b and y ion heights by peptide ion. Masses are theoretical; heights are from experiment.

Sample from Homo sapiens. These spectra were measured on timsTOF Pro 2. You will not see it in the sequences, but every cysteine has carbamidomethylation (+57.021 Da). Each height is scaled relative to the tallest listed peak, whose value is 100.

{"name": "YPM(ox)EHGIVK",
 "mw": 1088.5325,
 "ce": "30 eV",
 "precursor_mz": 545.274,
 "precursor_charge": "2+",
 "peak_list": [[246.181, 39, "y2"], [408.159, 41, "b3"], [416.287, 38, "y4"], [537.201, 38, "b4"], [553.346, 17, "y5"], [674.260, 20, "b5"], [682.388, 100, "y6"], [731.282, 29, "b6"], [829.424, 63, "y7"], [844.366, 29, "b7"], [926.476, 29, "y8"], [943.434, 36, "b8"]]}

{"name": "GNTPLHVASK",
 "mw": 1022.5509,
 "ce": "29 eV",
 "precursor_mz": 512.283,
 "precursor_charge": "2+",
 "peak_list": [[273.119, 12, "b3"], [305.182, 19, "y3"], [370.172, 3, "b4"], [404.250, 18, "y4"], [483.256, 4, "b5"], [541.309, 11, "y5"], [620.315, 8, "b6"], [654.393, 5, "y6"], [719.383, 10, "b7"], [751.446, 100, "y7"], [790.421, 3, "b8"], [852.494, 14, "y8"], [877.453, 5, "b9"]]}

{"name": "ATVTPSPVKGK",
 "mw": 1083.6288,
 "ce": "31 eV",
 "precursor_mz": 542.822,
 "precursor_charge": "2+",
 "peak_list": [[528.350, 84, "y5"], [615.382, 100, "y6"], [712.435, 62, "y7"], [813.483, 76, "y8"], [912.551, 13, "y9"]]}